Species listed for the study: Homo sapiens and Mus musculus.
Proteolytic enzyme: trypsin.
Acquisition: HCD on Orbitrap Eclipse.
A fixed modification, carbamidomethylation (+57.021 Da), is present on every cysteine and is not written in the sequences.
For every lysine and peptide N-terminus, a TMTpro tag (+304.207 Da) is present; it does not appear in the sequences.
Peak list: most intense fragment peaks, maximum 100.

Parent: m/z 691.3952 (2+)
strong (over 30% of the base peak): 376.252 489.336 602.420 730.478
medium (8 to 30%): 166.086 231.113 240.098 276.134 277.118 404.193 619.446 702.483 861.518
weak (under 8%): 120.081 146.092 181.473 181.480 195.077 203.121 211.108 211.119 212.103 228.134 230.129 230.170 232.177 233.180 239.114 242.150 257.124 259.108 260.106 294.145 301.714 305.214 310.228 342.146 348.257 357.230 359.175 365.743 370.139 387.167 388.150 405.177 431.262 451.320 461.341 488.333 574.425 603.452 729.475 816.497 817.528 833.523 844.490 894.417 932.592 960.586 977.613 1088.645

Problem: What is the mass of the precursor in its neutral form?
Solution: The m/z less the proton mass (1.00728), all multiplied by 2, is 1380.776 Da.

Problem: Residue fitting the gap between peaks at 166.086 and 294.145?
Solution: The step is 128.059; glutamine (Q) has residue mass 128.059 and matches it.

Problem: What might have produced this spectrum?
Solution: ALLQMVQQF
Conf.: 99%
Competing matches: none close

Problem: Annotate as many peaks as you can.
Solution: [(166.09, "y1"), (294.15, "y2"), (376.25, "b1"), (489.34, "b2"), (602.42, "b3"), (730.48, "b4"), (861.52, "b5"), (960.59, "b6"), (1088.65, "b7"), (276.13, "y2-H2O"), (277.12, "y2-NH3"), (404.19, "y3-H2O"), (405.18, "y3-NH3"), (844.49, "b5-NH3"), (348.26, "a1"), (461.34, "a2"), (574.43, "a3"), (702.48, "a4"), (833.52, "a5"), (932.59, "a6"), (228.13, "internal VQ"), (242.15, "internal LQ"), (257.12, "internal QQ"), (260.11, "internal QM"), (359.18, "internal QMV"), (120.08, "imm. F"), (305.21, "intact tag")]

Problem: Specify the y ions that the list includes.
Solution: y1 and y2.

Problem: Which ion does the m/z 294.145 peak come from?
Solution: What appears at m/z 294.145 is y2, namely the last 2 residues (QF), charge 1+.